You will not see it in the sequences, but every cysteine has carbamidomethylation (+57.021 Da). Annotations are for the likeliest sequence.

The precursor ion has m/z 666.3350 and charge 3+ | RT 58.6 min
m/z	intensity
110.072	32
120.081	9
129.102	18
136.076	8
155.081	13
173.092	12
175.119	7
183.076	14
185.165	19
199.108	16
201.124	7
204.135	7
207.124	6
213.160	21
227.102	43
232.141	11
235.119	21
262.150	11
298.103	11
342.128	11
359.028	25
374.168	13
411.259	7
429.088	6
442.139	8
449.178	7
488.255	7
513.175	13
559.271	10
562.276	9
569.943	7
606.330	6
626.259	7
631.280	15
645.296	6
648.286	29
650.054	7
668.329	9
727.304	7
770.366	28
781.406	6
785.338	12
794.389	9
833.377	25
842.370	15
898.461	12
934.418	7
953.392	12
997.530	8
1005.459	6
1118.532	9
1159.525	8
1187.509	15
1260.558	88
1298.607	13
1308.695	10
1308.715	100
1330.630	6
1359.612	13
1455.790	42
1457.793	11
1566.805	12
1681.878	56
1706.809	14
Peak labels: 120.08 is imm F, 129.10 is y1-H2O, 173.09 is a2, 183.08 is b2-H2O, 204.14 is y2, 298.10 is b3-H2O, 342.13 is internal DPE, 374.17 is internal PEF, 411.26 is internal PTLV, 559.27 is y5, 606.33 is y11++, 770.37 is y7, 898.46 is y8, 997.53 is y9, 1308.72 is y12, 1455.79 is y13, 1566.81 is y14-H2O, 1681.88 is y15
Candidates:
  EADPEFPTLVKPNPEEGK (0.99)
Formula: C89H137N21O31
Monoisotopic mass: 1995.9789 Da
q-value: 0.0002
Measured neutral mass: 1995.983 Da

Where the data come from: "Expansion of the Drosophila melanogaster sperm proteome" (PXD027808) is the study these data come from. The material is from Drosophila melanogaster. Sample details: strain: w1118; material: sperm from seminal vesicles; time: 7 days old; medium: cornmeal medium. Protease: trypsin. Acquisition instrument: Q Exactive.